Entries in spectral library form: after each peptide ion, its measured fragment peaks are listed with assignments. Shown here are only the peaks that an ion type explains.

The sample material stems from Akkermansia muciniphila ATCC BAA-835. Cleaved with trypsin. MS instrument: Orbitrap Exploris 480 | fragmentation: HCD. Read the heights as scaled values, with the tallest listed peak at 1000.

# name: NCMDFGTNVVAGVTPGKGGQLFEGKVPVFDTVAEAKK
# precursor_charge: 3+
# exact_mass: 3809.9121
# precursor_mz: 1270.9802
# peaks
- mz = 1489.8470 ab = 103 label = y14+ isotope
- mz = 1488.8557 ab = 100 label = y14+
- mz = 1415.7859 ab = 905 label = y28++ isotope
- mz = 1415.2897 ab = 317 label = y28++
- mz = 1366.2537 ab = 967 label = y27++ isotope
- mz = 1365.7545 ab = 342 label = y27++
- mz = 1330.7299 ab = 798 label = y26++ isotope
- mz = 1330.2335 ab = 350 label = y26++
- mz = 1304.1458 ab = 157 label = b26++
- mz = 1303.7314 ab = 158 label = y12+
- mz = 1295.6379 ab = 96 label = b26-NH3++
- mz = 1265.6398 ab = 492 label = prec-NH3+++ isotope
- mz = 1265.3129 ab = 178 label = prec-NH3+++
- mz = 1252.6859 ab = 740 label = y24++ isotope
- mz = 1252.1865 ab = 254 label = y24++
- mz = 1243.6663 ab = 92 label = y24-NH3++
- mz = 1204.6577 ab = 918 label = y11+
- mz = 1202.1616 ab = 1000 label = y23++ isotope
- mz = 1201.6577 ab = 498 label = y23++
- mz = 1081.4495 ab = 137 label = b10+
- mz = 1064.4072 ab = 121 label = b10-NH3+
- mz = 1060.5918 ab = 99 label = y20++
- mz = 982.3726 ab = 453 label = b9+
- mz = 965.3438 ab = 191 label = b9-NH3+
- mz = 883.3099 ab = 106 label = b8+
- mz = 769.2629 ab = 149 label = b7+
- mz = 746.4456 ab = 204 label = y7+
- mz = 611.1959 ab = 115 label = b5+
- mz = 546.3255 ab = 121 label = y5+
- mz = 475.2892 ab = 92 label = y4+
- mz = 464.1265 ab = 327 label = b4+
- mz = 349.0997 ab = 93 label = b3+
- mz = 346.2447 ab = 142 label = y3+
- mz = 275.2063 ab = 96 label = y2+
- mz = 218.0592 ab = 188 label = b2+
- mz = 129.1022 ab = 240 label = y1-H2O+
END
Assignment confidence: firm, 99%

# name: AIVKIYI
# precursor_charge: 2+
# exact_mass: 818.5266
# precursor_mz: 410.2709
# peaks
- mz = 688.4348 ab = 51 label = b6+
- mz = 660.4423 ab = 10 label = a6+
- mz = 635.4119 ab = 372 label = y5+
- mz = 536.3450 ab = 130 label = y4+
- mz = 525.3757 ab = 107 label = b5+
- mz = 507.3614 ab = 49 label = b5-H2O+
- mz = 504.3179 ab = 103 label = int VKIY
- mz = 454.3376 ab = 28 label = int IVKI
- mz = 412.2906 ab = 21 label = b4+
- mz = 408.2475 ab = 64 label = y3+
- mz = 405.2501 ab = 60 label = int KIY
- mz = 374.7514 ab = 18 label = y6++
- mz = 341.2547 ab = 264 label = int IVK
- mz = 295.1656 ab = 109 label = y2+
- mz = 284.1969 ab = 32 label = b3+
- mz = 277.1545 ab = 139 label = y2-H2O+
- mz = 242.1855 ab = 22 label = int KI
- mz = 228.1705 ab = 281 label = int VK
- mz = 185.1284 ab = 210 label = b2+
- mz = 157.1334 ab = 1000 label = a2+
- mz = 136.0756 ab = 125 label = Y immonium
- mz = 132.1019 ab = 142 label = y1+
- mz = 101.1072 ab = 10 label = K immonium
END
Assignment confidence: firm, 99%

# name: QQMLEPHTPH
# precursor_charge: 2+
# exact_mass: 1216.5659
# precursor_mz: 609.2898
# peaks
- mz = 961.4575 ab = 315 label = y8+
- mz = 830.4103 ab = 208 label = y7+
- mz = 709.3390 ab = 191 label = b6-H2O+
- mz = 699.3211 ab = 230 label = y6-H2O+
- mz = 612.2809 ab = 411 label = b5-H2O+
- mz = 600.7767 ab = 362 label = prec-NH3++
- mz = 600.2835 ab = 316 label = prec-H2O++
- mz = 588.2885 ab = 935 label = y5+
- mz = 570.2797 ab = 415 label = y5-H2O+
- mz = 484.2229 ab = 186 label = b4-NH3+
- mz = 371.1390 ab = 752 label = b3-NH3+
- mz = 354.1766 ab = 235 label = y3+
- mz = 336.1656 ab = 454 label = y3-H2O+
- mz = 257.1246 ab = 238 label = b2+
- mz = 253.1294 ab = 1000 label = y2+
- mz = 240.0969 ab = 484 label = b2-NH3+
- mz = 239.1139 ab = 233 label = b2-H2O+
- mz = 235.1190 ab = 640 label = y2-H2O+
- mz = 156.0763 ab = 458 label = y1+
- mz = 110.0713 ab = 555 label = H immonium
- mz = 104.0529 ab = 240 label = M immonium
END
Assignment confidence: firm, 99%

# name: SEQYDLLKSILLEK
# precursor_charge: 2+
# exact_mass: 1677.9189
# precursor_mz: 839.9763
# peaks
- mz = 1334.7943 ab = 191 label = y11+
- mz = 1171.7295 ab = 274 label = y10+
- mz = 1064.5266 ab = 111 label = b9+
- mz = 943.6277 ab = 217 label = y8+
- mz = 849.4009 ab = 90 label = b7+
- mz = 830.5392 ab = 299 label = y7+
- mz = 736.3098 ab = 113 label = b6+
- mz = 731.9299 ab = 169 label = y12++
- mz = 723.4204 ab = 223 label = y12-NH3++
- mz = 702.4412 ab = 249 label = y6+
- mz = 667.8994 ab = 82 label = y11++
- mz = 623.2328 ab = 111 label = b5+
- mz = 502.3264 ab = 166 label = y4+
- mz = 407.1566 ab = 117 label = int QYD
- mz = 389.2401 ab = 219 label = y3+
- mz = 345.1407 ab = 337 label = b3+
- mz = 314.2082 ab = 138 label = int SIL
- mz = 276.1555 ab = 249 label = y2+
- mz = 258.1444 ab = 258 label = y2-H2O+
- mz = 229.1188 ab = 82 label = int DL
- mz = 217.0819 ab = 339 label = b2+
- mz = 201.1231 ab = 221 label = int SI
- mz = 189.0871 ab = 197 label = a2+
- mz = 173.1284 ab = 94 label = int SI-CO
- mz = 147.1127 ab = 324 label = y1+
- mz = 136.0756 ab = 82 label = Y immonium
- mz = 130.0865 ab = 176 label = y1-NH3+
- mz = 129.1022 ab = 1000 label = y1-H2O+
- mz = 102.0550 ab = 154 label = E immonium
- mz = 101.0710 ab = 364 label = Q immonium
END
Assignment confidence: good, 90%